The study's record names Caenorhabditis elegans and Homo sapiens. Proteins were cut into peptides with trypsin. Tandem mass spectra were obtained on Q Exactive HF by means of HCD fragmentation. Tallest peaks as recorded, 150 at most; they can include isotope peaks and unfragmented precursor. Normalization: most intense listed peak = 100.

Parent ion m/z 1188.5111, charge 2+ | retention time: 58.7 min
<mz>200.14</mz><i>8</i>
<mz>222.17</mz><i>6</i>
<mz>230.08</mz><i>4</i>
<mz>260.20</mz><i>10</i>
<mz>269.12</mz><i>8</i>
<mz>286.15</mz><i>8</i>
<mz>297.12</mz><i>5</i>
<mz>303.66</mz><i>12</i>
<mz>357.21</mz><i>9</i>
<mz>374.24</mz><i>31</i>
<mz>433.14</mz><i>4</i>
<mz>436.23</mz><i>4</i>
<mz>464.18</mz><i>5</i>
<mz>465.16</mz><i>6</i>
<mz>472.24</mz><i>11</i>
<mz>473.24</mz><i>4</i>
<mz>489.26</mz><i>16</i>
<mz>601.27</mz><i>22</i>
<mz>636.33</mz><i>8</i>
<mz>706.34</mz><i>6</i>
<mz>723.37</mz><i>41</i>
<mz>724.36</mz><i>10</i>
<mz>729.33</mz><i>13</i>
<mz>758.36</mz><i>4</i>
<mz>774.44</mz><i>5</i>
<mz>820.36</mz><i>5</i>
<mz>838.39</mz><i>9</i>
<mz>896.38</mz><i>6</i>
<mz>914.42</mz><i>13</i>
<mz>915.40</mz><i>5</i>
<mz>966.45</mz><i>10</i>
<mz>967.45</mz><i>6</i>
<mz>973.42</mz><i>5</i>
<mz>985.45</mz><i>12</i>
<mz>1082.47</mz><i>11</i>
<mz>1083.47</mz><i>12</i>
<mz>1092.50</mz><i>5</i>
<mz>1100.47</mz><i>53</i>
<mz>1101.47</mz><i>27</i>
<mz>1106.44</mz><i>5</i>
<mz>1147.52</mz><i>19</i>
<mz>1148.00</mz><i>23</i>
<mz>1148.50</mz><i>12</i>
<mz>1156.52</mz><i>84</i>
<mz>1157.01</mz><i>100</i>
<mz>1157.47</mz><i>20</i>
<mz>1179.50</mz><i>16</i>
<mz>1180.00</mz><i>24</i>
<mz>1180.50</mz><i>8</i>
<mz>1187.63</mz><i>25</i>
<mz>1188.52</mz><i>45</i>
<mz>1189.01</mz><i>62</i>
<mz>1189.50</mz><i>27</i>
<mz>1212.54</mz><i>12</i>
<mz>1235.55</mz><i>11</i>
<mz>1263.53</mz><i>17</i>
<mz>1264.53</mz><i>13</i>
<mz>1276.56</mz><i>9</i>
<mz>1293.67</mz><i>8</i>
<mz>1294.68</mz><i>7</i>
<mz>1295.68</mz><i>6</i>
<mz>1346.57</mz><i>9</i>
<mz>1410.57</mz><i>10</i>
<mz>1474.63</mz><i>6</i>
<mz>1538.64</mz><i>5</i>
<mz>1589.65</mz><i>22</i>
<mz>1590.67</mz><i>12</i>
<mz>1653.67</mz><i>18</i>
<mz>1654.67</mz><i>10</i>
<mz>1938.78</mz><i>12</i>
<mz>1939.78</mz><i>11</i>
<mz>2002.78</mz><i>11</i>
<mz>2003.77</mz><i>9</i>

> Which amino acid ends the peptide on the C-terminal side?
Lysine [K].

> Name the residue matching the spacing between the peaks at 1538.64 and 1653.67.
Observed 115.03, residue mass 115.03, matched to aspartate (D).

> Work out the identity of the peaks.
m/z 260.20: y2 +IK
m/z 374.24: y3 +N
m/z 489.26: y4 +D
m/z 636.33: y5 +F
m/z 723.37: y6 +S
m/z 838.39: y7 +D
m/z 966.45: y9 +GA
m/z 1276.56: y11 +YM[Oxidation]
m/z 286.15: b2 +ER
m/z 601.27: b4 +WE
m/z 729.33: b5 +Q
m/z 985.45: b8 +GQA
m/z 1100.47: b9 +D
m/z 1263.53: b10 +Y
m/z 1410.57: b11 +M[Oxidation]
m/z 1538.64: b13 +GA
m/z 1653.67: b14 +D
m/z 2002.78: b17 +SFD
m/z 357.21: y3-NH3
m/z 706.34: y6-NH3
m/z 269.12: b2-NH3
m/z 1346.57: b11-CH4SO
m/z 1474.63: b13-CH4SO
m/z 1589.65: b14-CH4SO
m/z 1938.78: b17-CH4SO
m/z 1106.44: b19-H2O 2+
m/z 1156.52: p-CH4SO 2+
m/z 1179.50: p-H2O 2+
m/z 1188.52: p 2+
m/z 230.08: int DN
m/z 464.18: int SFDN
m/z 465.16: int DSFD
m/z 724.36: y6 isotope
m/z 967.45: y9 isotope
m/z 1101.47: b9 isotope
m/z 1157.01: p-CH4SO 2+ isotope
m/z 1180.00: p-H2O 2+ isotope
m/z 1180.50: p-H2O 2+ 2nd isotope
m/z 1264.53: b10 isotope
m/z 1654.67: b14 isotope
m/z 1939.78: b17-CH4SO isotope
m/z 2003.77: b17 isotope

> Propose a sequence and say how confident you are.
1) ERWEQGQADYM[Oxidation]GADSFDNIK	99%